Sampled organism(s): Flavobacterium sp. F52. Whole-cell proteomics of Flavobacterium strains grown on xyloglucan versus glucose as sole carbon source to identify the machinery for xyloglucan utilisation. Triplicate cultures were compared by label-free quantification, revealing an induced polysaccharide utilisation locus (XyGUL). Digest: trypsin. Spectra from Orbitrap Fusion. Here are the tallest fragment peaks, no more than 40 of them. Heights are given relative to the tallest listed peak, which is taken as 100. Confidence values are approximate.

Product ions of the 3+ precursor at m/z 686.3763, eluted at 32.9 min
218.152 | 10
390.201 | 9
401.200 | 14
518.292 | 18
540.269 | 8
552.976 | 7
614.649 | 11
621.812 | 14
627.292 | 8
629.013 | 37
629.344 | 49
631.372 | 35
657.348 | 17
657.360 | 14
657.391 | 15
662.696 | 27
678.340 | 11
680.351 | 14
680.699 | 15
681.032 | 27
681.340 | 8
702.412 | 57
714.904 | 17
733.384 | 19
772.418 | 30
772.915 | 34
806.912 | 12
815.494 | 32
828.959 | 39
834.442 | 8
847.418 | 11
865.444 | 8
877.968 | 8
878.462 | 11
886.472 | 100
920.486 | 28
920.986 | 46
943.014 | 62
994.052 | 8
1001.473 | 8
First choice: ATIDLDDKELQIAIKGDAK
Conf.: very high, 99%
Calculated monoisotopic mass: 2056.1052 Da
Backbone bonds with an ion: 14 of 18
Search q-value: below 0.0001
Precursor neutral mass: 2056.107 Da
Order not shown by the fragments: K8-E9, L10-Q11, G16-D17, A18-K19
Peak annotations:
218.152 | 10 y2+
390.201 | 9 y4+
401.200 | 14 b4+
518.292 | 18 y5+
540.269 | 8 unassigned
552.976 | 7 unassigned
614.649 | 11 unassigned
621.812 | 14 b11++
627.292 | 8 unassigned
629.013 | 37 y17+++
629.344 | 49 y17+++ isotope
631.372 | 35 y6+
657.348 | 17 unassigned
657.360 | 14 unassigned
657.391 | 15 y12++
662.696 | 27 y18+++
678.340 | 11 unassigned
680.351 | 14 unassigned
680.699 | 15 precursor-NH3+++
681.032 | 27 precursor-NH3+++ isotope
681.340 | 8 unassigned
702.412 | 57 y7+
714.904 | 17 y13++
733.384 | 19 unassigned
772.418 | 30 y14++
772.915 | 34 y14++ isotope
806.912 | 12 unassigned
815.494 | 32 y8+
828.959 | 39 y15++
834.442 | 8 unassigned
847.418 | 11 unassigned
865.444 | 8 unassigned
877.968 | 8 y16-NH3++
878.462 | 11 y16-NH3++ isotope
886.472 | 100 y16++
920.486 | 28 b17++
920.986 | 46 b17++ isotope
943.014 | 62 y17++
994.052 | 8 unassigned
1001.473 | 8 b9+